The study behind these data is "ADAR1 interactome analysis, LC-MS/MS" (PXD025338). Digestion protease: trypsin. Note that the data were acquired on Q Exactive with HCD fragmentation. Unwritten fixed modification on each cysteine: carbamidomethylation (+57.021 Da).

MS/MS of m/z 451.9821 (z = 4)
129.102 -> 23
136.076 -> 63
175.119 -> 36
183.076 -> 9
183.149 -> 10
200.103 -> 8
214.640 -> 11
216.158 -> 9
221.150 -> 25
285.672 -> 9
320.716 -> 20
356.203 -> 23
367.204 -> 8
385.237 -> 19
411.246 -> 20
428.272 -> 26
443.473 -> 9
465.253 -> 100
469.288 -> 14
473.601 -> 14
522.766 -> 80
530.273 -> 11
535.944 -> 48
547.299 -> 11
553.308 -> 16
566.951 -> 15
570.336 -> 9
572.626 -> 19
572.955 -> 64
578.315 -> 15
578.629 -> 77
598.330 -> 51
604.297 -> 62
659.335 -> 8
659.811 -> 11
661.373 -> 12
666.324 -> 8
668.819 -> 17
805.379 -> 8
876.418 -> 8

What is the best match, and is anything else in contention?
AQRIEYDCELVPRR
Confidence: 0.99

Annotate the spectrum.
136.08 = imm(Y), 175.12 = y1, 183.08 = b2-17, 200.10 = b2, 214.64 = y3^2+, 320.72 = y5^2+, 356.20 = b3, 385.24 = y6^2+, 411.25 = y3-17, 428.27 = y3, 465.25 = y7^2+, 469.29 = b4, 522.77 = y8^2+, 535.94 = y12^3+, 570.34 = a5, 578.63 = y13^3+, 598.33 = b5, 604.30 = y9^2+, 659.81 = y10-18^2+, 668.82 = y10^2+, 876.42 = b7

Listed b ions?
b2, b3, b4, b5 and b7.

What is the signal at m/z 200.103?
The peak at m/z 200.103 is assigned to b2, which represents the first 2 residues (AQ), charge 1+.

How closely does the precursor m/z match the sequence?
The mass error is -3.2 ppm, as the calculated m/z is 451.9835.